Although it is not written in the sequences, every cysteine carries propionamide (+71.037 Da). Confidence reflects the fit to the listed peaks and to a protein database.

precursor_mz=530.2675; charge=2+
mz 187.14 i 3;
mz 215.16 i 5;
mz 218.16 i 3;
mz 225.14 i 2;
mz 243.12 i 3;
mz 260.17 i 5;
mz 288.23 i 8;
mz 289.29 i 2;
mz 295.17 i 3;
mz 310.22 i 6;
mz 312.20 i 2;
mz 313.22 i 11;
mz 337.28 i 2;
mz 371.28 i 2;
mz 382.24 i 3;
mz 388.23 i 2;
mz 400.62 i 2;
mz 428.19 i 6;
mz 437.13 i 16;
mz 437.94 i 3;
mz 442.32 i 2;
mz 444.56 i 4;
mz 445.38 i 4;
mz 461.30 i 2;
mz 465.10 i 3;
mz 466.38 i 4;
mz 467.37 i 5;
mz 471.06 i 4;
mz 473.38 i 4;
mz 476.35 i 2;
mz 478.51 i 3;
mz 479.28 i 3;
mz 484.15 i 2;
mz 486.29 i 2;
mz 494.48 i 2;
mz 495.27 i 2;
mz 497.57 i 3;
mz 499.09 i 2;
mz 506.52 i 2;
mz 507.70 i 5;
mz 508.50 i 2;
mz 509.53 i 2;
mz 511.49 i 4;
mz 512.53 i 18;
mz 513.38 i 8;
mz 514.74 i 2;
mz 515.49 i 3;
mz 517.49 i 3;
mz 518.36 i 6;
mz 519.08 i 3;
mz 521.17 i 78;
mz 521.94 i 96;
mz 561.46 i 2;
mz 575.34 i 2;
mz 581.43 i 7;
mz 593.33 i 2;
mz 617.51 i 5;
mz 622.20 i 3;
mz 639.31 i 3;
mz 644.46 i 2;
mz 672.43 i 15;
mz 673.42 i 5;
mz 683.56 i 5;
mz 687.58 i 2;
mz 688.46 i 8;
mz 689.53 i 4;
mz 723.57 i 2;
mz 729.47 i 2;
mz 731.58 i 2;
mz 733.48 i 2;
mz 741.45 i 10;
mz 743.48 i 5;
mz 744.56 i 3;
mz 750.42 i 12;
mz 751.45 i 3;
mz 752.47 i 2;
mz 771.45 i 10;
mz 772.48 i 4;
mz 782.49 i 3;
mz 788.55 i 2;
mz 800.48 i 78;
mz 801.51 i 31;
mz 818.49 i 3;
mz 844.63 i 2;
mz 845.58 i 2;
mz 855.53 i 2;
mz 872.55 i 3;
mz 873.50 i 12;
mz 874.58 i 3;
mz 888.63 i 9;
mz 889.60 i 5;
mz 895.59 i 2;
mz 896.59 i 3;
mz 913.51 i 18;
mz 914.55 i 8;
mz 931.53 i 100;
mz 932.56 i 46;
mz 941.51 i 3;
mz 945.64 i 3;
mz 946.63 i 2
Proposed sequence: KMGAFSQYK
Match confidence: very high, 99%
PTMs: none; Explained intensity: 51%; Bonds covered: 6 of 8; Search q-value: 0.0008; Protein's organism: Clostridioides difficile; Measured neutral mass: 1058.520 Da
Annotated peaks:
  310.22 y(2) +YK
  672.43 y(5) +FSQ
  743.48 y(6) +A
  800.48 y(7) +G
  931.53 y(8) +M
  260.17 b(2) +KM
  388.23 b(4) +GA
  750.42 b(7) +FSQ
  913.51 b(8) +Y
  782.49 y(7)-H2O
  243.12 b(2)-NH3
  371.28 b(4)-NH3
  518.36 b(5)-NH3
  733.48 b(7)-NH3
  521.17 p-H2O^2
  673.42 y(5) isotope
  744.56 y(6) isotope
  751.45 b(7) isotope
  801.51 y(7) isotope
  914.55 b(8) isotope
  932.56 y(8) isotope

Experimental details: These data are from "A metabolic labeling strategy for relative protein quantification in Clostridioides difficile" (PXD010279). Organism: Clostridioides difficile 630. Proteolytic enzyme: trypsin. MS2 spectra: CID, acquired on LTQ Orbitrap Velos. Low-resolution MS/MS; allow 0.5 m/z on fragment masses.